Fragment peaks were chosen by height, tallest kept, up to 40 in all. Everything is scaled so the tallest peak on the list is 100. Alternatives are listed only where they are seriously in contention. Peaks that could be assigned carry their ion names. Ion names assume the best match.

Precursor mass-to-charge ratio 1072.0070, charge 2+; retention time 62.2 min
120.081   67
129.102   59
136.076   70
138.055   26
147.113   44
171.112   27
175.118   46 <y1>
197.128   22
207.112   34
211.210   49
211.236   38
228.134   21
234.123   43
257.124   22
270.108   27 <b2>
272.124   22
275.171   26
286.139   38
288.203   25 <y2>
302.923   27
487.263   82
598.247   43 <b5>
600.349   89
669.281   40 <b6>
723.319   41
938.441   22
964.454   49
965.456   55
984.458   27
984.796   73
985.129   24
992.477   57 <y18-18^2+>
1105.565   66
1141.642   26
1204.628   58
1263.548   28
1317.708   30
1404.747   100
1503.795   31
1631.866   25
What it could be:
  (+26)-DQQEAALVDMVNDGVEDLR (confidence 0.40)
  anything else (confidence 0.60)
Observed mass: 2141.999 Da

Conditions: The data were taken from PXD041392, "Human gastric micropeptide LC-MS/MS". The analysed material came from Homo sapiens. Sample conditions: extract: 3-10 kDa ultrafiltration fraction. The peptides result from digestion with trypsin. Spectra were recorded on Orbitrap Fusion Lumos using HCD fragmentation.